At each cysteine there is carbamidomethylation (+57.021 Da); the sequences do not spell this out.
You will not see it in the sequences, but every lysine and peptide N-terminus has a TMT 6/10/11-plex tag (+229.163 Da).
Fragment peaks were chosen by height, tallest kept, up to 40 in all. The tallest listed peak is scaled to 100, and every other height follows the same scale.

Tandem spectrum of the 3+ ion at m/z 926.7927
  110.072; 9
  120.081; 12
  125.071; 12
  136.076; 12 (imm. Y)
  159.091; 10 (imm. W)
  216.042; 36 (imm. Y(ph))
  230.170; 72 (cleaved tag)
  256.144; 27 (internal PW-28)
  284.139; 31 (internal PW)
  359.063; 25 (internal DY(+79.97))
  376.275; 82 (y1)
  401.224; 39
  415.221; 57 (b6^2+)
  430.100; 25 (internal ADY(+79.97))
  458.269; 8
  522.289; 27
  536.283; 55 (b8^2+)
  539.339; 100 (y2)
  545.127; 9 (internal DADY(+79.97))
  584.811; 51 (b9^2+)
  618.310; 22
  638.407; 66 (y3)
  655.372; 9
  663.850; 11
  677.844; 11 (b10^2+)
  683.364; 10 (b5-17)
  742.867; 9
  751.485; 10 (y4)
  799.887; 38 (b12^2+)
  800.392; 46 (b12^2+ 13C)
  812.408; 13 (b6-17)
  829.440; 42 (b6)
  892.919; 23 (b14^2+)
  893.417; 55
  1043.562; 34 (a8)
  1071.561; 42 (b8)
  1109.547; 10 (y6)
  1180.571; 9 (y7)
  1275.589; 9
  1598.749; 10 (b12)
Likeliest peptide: GREGAEIEPWEDADY(+79.97)LVYK [99%]
Mods: phosphorylation on Y15
Formula: C117[13C]8H187N26[15N]2O41P
Error: +7.5 ppm
Protein match: USP6 N-terminal-like protein (USP6NL, Q92738)
Protein positions: 25-43
Organism: Homo sapiens
Neutral mass: 2777.356 Da

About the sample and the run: The sample analysed here came from Homo sapiens. The sample: material: epithelial cells; health: HER2-positive breast cancer; extract: phosphotyrosine immunoprecipitation and IMAC phosphopeptide enrichment. The protease used was trypsin. Fragmentation was carried out by HCD, with Q Exactive as the instrument.